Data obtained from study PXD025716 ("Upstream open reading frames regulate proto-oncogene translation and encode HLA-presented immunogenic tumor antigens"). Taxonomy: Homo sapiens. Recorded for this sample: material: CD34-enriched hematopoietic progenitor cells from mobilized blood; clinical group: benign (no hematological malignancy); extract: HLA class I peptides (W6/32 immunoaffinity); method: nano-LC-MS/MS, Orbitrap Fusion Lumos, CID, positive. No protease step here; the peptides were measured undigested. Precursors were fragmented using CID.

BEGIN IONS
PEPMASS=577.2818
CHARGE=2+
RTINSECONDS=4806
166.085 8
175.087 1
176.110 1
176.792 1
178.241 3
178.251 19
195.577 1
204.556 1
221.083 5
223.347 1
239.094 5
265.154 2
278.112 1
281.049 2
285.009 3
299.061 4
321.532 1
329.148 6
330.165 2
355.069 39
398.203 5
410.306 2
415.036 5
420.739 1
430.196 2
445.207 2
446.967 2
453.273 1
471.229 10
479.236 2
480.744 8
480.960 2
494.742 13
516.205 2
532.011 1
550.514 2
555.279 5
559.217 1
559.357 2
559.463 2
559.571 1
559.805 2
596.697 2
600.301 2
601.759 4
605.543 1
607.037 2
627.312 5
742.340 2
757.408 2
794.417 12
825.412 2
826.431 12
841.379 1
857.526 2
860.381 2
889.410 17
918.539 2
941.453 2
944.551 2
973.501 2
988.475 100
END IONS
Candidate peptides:
* KSFTYDFVF (95%)
Molecular formula: C58H76N10O15
Error: -0.1 ppm
Explained intensity: 41%
Neutral mass: 1152.549 Da
Residues whose order the peaks leave open: K1-Y5
Assignments:
166.085 y1
265.154 y2
445.207 b7++
494.742 b8++
627.312 b5
742.340 b6
889.410 b7
988.475 b8
Apparently also in the isolation window: TLDPQTGLFY (2+), giving y2 329.148, b3 330.165, b5 555.279, y5 600.301, y7 825.412, b8 826.431, b9 973.501